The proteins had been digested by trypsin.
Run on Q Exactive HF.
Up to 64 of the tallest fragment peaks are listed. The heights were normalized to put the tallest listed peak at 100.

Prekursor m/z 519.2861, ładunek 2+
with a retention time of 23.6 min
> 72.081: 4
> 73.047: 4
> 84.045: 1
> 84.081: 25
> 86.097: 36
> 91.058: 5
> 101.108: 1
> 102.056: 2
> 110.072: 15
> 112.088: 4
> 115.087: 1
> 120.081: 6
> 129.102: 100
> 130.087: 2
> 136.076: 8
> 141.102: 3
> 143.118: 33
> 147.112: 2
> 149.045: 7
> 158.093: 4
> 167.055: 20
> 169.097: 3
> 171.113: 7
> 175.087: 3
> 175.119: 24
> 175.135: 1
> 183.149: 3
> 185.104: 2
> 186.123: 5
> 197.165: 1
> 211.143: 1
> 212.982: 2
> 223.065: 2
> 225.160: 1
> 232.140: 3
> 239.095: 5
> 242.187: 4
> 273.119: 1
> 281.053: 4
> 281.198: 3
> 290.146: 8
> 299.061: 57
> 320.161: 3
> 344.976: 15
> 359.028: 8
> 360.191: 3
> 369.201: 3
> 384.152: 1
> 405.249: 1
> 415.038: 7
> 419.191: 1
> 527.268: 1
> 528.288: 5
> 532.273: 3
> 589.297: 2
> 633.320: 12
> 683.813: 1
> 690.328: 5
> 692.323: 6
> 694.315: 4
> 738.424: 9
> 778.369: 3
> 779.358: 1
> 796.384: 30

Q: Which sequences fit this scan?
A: LKYTIEDR
Confidence in the match: firm, 99%

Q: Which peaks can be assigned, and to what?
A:
imm(L/I)	86.10
y6+	796.38
imm(K-NH3)	84.08
y1+	175.12
y5+	633.32
imm(Y)	136.08
y2+	290.15
y1-NH3+	158.09
b2+	242.19
imm(R-NH3)	112.09
y4+	532.27
y6-H2O+	778.37
imm(E)	102.06
imm(E-H2O)	84.05
y2-NH3+	273.12
b2-NH3+	225.16
b3+	405.25
imm(K)	101.11
y6-NH3+	779.36
y3+	419.19

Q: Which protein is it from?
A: Sulfite reductase [NADPH] hemoprotein beta-component (cysI, A0A1I7NVX0, Hyphomicrobium facile), residues 302 to 309.